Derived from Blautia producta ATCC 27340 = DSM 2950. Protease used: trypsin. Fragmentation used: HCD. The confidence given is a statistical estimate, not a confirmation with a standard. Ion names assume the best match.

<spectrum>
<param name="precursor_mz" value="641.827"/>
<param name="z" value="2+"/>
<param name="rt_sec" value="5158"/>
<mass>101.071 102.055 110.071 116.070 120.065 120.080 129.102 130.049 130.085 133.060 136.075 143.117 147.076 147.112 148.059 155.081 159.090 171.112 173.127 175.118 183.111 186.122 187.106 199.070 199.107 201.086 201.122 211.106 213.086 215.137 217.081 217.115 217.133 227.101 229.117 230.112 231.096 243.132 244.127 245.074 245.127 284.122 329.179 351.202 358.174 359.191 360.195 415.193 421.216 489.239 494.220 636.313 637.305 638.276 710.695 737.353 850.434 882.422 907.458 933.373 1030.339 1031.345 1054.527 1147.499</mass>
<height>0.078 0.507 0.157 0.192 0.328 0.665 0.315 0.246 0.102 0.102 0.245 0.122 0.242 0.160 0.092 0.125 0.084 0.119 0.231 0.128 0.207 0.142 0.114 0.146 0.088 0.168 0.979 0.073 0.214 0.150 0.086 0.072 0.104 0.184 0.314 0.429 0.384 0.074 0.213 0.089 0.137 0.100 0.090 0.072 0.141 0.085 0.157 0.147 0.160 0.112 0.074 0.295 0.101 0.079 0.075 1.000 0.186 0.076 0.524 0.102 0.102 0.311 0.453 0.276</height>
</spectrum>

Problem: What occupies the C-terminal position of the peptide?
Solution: R, arginine.

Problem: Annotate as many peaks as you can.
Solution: 175.118 [y1], 360.195 [y3], 489.239 [y4], 737.353 [y6], 850.434 [y7], 907.458 [y8], 1054.527 [y9], 229.117 [b2], 211.106 [b2-H2O], 358.174 [b3-H2O], 415.193 [b4-H2O], 102.055 [a1], 201.122 [a2], 143.117 [int(GI-CO)], 171.112 [int(GI)], 215.137 [int(IT)], 101.071 [imm(Q)], 120.080 [imm(F)]

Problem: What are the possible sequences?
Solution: EVFGITFEQGR (0.99)

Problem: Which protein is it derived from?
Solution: Phosphoribosylaminoimidazolecarboxamide formyltransferase (GXM18_22855, A0ABX6JDG5), residues 180 to 190.

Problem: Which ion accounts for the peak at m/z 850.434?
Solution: Identity of m/z 850.434: y7 - the last 7 residues (ITFEQGR), charge 1+.

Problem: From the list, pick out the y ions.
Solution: y1, y3, y4, y6, y7, y8 and y9.